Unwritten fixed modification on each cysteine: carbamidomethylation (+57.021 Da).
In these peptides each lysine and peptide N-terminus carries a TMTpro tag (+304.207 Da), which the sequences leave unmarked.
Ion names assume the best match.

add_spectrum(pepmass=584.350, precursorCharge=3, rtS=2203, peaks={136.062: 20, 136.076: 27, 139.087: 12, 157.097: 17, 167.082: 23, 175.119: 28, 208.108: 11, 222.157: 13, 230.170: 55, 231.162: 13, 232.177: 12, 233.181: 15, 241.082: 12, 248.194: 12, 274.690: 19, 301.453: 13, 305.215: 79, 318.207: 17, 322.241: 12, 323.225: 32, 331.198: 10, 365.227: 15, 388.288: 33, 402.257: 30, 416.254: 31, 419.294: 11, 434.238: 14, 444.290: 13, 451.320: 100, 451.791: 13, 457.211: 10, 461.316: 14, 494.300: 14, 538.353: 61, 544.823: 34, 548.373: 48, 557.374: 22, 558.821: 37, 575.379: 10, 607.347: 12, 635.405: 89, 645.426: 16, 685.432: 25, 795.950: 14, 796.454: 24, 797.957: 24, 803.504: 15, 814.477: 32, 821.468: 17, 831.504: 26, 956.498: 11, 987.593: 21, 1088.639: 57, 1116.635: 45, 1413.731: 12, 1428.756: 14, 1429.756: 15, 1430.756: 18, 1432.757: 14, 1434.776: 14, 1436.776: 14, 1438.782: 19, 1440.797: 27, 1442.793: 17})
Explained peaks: {"y(1)": 451.320, "y(2)": 538.353, "y(3)": 635.405, "y(3) 2+": 318.207, "y(5)": 821.468, "b(1)": 461.316, "b(1) 2+": 231.162, "b(4)": 831.504, "b(4) 2+": 416.254, "b(6)": 987.593, "b(6) 2+": 494.300, "b(7)": 1116.635, "b(7) 2+": 558.821, "b(8) 2+": 607.347, "b(2)-NH3": 557.374, "b(3)-NH3": 685.432, "b(4)-NH3": 814.477, "a(4)": 803.504, "a(7)": 1088.639, "cleaved tag": 305.215}
Candidate: RIQEVGEPSK [very high]
Chemical formula: C64[13C]14H133N17[15N]4O23 | Backbone bonds with an ion: 7 of 9 | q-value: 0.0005 | From protein: Translocation protein SEC62 (Sec62, Q8BU14) | Species: Mus musculus | Order taken from the database: I2-E4

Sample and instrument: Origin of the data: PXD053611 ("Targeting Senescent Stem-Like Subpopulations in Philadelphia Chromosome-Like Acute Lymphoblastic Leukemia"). The biological material was derived from Mus musculus. Sample conditions: run type: fraction series; material: leukemia cells from xenograft; health: CRLF2-rearranged Ph-like B-cell acute lymphoblastic leukemia; treatment: ruxolitinib in vivo; extract: TiO2 phosphopeptide enrichment; mixed channels: ruxolitinib 0, 3, 7, 28, 56 days in two xenograft models; fraction: 10. The sample was digested using trypsin. Fragment spectra were generated by HCD and measured on Q Exactive HF.